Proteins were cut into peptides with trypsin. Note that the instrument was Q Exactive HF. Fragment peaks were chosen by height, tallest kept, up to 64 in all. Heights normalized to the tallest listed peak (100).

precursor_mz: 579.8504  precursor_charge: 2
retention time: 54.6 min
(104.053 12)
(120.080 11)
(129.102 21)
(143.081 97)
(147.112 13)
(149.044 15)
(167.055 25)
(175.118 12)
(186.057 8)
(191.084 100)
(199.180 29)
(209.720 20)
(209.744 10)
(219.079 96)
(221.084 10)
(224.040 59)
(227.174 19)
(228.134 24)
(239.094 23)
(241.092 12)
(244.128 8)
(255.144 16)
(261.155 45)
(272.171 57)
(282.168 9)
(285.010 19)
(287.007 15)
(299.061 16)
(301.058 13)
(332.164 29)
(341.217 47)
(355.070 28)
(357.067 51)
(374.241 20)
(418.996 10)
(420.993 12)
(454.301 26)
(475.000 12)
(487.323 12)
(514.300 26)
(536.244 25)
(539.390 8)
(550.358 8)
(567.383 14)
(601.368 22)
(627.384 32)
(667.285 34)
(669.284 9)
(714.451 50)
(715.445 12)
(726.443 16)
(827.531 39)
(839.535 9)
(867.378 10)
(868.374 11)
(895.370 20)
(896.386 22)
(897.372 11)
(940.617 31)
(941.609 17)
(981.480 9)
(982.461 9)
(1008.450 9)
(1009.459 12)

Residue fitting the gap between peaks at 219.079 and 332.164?
A residue mass of 113.084, that of leucine or isoleucine (L/I), matches the observed gap of 113.085.

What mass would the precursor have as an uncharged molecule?
1157.686 Da; that is (m/z − 1.00728) times 2.

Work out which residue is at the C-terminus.
K = lysine.

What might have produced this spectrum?
SMLLLNLINK
Probability: 99%

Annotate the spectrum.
[(104.053, "imm M"), (129.102, "y1-H2O"), (147.112, "y1"), (191.084, "a2"), (219.079, "b2"), (244.128, "y2-NH3"), (261.155, "y2"), (332.164, "b3"), (341.217, "int LLN"), (374.241, "y3"), (454.301, "int LLLN"), (487.323, "y4"), (601.368, "y5"), (714.451, "y6"), (827.531, "y7"), (940.617, "y8")]
Probably mixed in: RYTDMPMLVLLEPR/3 at m/z 578.64, with y1 175.118, y2 272.171, y4 514.300, b4 536.244, y5 627.384, b5 667.285, y7 839.535